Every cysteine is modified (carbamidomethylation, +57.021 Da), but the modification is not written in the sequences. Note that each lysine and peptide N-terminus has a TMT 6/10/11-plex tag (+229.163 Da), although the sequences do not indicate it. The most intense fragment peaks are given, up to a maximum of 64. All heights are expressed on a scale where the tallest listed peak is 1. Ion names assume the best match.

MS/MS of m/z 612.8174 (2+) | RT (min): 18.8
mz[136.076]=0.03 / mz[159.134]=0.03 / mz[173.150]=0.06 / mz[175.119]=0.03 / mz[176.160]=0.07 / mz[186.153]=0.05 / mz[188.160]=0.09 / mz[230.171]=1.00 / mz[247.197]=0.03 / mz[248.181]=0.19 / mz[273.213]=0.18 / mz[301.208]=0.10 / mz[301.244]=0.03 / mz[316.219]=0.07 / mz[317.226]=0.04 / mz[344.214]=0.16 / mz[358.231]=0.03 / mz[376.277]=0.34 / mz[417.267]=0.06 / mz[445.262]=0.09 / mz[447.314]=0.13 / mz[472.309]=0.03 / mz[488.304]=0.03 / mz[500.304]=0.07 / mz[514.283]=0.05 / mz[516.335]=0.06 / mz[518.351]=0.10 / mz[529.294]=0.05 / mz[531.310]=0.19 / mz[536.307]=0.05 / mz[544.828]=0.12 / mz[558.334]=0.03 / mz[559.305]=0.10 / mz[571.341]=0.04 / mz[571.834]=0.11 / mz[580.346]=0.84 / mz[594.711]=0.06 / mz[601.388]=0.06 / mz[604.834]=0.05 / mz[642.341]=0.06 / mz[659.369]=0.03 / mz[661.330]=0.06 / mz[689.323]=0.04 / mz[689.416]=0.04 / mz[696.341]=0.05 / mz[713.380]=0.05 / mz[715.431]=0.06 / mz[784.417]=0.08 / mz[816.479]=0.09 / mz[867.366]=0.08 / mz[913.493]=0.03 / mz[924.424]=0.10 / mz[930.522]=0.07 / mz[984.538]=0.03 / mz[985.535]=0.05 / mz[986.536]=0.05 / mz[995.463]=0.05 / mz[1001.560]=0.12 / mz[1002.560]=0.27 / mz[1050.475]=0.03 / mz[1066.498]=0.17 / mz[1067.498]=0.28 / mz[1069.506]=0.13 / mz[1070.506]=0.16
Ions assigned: whole tag at 230.171; a1 at 273.213; b1 at 301.208; b2 at 358.231; y1 at 376.277; b4 at 529.294; y2 at 536.307; a5 at 661.330; b5 at 689.323; y3 at 696.341; y6 at 924.424
Peptide matches:
#1 AGGNCCK - 0.90
Explained intensity: 28%; Bonds covered: 5 of 6; From protein: Disintegrin and metalloproteinase domain-containing protein 11 (Adam11, Q9R1V4); Species: Mus musculus; Neutral mass: 1223.620 Da; Residues whose order the peaks leave open: G3-N4

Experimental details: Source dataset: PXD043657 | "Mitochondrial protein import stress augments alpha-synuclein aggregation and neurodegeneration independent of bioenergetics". Biological source: Mus musculus. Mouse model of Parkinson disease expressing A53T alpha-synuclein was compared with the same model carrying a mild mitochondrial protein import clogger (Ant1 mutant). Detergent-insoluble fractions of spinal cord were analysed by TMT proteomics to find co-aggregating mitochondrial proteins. Conditions of this sample: material: spinal cord, Triton X-100 insoluble fraction; extract: 0.5% Triton X-100 insoluble fraction. Protein digestion was performed with trypsin. For these measurements the instrument was Orbitrap Fusion Lumos.